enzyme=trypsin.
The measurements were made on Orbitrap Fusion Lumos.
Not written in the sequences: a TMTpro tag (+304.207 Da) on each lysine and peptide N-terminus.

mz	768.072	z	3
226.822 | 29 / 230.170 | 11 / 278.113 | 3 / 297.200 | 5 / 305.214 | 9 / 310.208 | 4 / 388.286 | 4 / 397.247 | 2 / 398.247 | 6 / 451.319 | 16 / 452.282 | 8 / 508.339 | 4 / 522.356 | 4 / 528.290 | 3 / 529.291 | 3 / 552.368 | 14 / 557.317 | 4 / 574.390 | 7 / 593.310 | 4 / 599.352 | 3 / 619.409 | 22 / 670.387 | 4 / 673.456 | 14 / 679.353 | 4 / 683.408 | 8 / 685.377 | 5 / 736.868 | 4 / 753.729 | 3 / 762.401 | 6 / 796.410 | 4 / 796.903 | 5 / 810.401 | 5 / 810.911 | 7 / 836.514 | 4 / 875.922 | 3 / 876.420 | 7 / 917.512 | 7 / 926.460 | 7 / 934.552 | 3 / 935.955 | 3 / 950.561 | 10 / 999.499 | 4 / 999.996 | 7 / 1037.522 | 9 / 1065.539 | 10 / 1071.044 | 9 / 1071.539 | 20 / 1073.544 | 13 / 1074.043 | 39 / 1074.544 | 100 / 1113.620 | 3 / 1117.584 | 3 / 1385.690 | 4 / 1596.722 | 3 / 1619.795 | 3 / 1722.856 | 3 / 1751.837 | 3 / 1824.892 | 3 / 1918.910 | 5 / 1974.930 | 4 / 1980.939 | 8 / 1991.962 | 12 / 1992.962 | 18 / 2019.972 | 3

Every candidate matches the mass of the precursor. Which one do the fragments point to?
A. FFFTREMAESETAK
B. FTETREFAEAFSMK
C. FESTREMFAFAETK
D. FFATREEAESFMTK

FFATREEAESFMTK, listed as D. A count of matched b and y ions gives 5 for A, 4 for B, 6 for C and 14 for D.

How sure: 99%
Matched peaks:
ion	m/z
y1+	451.319
y2+	552.368
tag ion	305.214
b1+	452.282
y3+	683.408
b12++ isotope	876.420
y5+	917.512
p-NH3+++	762.401
b11++	810.401
b10++	736.868
b7++	593.310
b3+	670.387
b9+	1385.690
b2+	599.352
b12++	875.922
y7+	1117.584
b11+	1619.795
Likely co-fragmented peptide: VGIVYNYANASDLPAK, 3+, precursor 768.43. Ions: y2+ 522.356, b3+ 574.390, y3+ 619.409, b4+ 673.456, b5+ 836.514, y6+ 934.552, b6+ 950.561, b7+ 1113.620